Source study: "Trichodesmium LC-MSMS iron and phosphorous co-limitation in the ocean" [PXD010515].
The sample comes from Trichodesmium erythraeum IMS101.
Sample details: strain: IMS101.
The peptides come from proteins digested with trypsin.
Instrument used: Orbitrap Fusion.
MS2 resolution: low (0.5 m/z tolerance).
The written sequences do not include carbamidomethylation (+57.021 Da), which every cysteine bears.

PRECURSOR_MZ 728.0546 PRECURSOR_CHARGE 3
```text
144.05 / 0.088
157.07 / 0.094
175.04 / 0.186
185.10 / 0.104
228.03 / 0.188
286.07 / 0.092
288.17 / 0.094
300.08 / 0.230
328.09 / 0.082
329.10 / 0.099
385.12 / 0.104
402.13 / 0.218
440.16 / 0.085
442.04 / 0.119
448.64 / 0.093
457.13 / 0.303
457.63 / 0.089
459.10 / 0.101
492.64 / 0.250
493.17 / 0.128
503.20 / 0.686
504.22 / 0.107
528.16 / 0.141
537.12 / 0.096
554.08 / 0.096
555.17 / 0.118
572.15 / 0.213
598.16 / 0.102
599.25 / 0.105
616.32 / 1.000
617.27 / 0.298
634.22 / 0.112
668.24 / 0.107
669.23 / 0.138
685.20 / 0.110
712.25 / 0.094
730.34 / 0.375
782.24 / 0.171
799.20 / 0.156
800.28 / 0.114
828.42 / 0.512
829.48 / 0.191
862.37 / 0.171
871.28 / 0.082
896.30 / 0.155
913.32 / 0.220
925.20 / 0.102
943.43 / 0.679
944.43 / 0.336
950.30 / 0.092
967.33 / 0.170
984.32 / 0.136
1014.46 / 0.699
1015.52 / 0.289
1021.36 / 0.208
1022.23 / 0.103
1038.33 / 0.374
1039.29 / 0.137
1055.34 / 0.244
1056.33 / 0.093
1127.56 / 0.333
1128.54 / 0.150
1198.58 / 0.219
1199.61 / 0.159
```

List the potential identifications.
INNDDLNNAALADVLLTNLR - 0.99

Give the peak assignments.
m/z 175.04: y1
m/z 228.03: b2
m/z 288.17: y2
m/z 385.12: y3-NH3
m/z 402.13: y3
m/z 457.13: b4
m/z 503.20: y4
m/z 504.22: y4 13C
m/z 528.16: b10^2
m/z 554.08: b5-H2O
m/z 572.15: b5
m/z 599.25: y5-NH3
m/z 616.32: y5
m/z 617.27: y5 13C
m/z 685.20: b6
m/z 782.24: b7-NH3
m/z 799.20: b7
m/z 828.42: y7
m/z 829.48: y7 13C
m/z 896.30: b8-NH3
m/z 913.32: b8
m/z 943.43: y8
m/z 944.43: y8 13C
m/z 967.33: b9-NH3
m/z 984.32: b9
m/z 1014.46: y9
m/z 1015.52: y9 13C
m/z 1055.34: b10
m/z 1056.33: b10 13C
m/z 1127.56: y10
m/z 1128.54: y10 13C
m/z 1198.58: y11
m/z 1199.61: y11 13C

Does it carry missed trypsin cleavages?
No missed cleavages.

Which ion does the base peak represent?
Peak m/z 616.32 -> y5: the last 5 residues (LTNLR), charge 1+.